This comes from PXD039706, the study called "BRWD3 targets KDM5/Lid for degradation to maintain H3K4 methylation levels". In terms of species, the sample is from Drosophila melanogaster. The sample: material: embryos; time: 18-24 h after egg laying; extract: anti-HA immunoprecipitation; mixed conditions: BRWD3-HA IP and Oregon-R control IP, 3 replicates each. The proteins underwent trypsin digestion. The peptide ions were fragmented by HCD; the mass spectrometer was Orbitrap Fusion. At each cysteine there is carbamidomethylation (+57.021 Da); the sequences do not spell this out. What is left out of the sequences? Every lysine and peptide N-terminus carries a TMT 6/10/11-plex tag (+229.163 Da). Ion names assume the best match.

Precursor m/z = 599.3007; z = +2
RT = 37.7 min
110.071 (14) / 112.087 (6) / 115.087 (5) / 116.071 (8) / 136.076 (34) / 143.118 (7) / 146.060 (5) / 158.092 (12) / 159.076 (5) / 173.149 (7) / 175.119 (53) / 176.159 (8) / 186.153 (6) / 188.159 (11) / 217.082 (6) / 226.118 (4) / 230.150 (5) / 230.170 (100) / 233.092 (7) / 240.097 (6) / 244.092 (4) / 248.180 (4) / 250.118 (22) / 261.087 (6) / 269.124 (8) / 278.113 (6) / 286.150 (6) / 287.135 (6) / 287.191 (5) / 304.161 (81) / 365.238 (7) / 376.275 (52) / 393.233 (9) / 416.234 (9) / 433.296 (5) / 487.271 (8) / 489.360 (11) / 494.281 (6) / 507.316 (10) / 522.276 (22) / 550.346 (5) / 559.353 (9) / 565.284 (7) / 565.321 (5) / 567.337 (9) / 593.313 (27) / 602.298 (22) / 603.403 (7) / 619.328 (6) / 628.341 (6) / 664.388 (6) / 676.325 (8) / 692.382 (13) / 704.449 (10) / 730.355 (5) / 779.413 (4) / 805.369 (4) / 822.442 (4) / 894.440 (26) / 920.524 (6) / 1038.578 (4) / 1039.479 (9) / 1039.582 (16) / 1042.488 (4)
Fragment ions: [(175.119, "y_1"), (304.161, "y_2"), (676.325, "y_6"), (805.369, "y_7"), (393.233, "b_1"), (522.276, "b_2"), (593.313, "b_3"), (692.382, "b_4"), (779.413, "b_5"), (894.440, "b_6"), (158.092, "y_1-NH3"), (286.150, "y_2-H2O"), (287.135, "y_2-NH3"), (365.238, "a_1"), (494.281, "a_2"), (565.321, "a_3"), (664.388, "a_4"), (112.087, "imm. R-NH3"), (136.076, "imm. Y"), (230.170, "tag ion")]
Best match: YEAVSDER, 99%
PTMs: only the fixed ones | Elemental formula: C48[13C]4H81N12[15N]O19 | Theoretical neutral mass: 1196.5876 Da | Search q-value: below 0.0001 | Observed mass: 1196.587 Da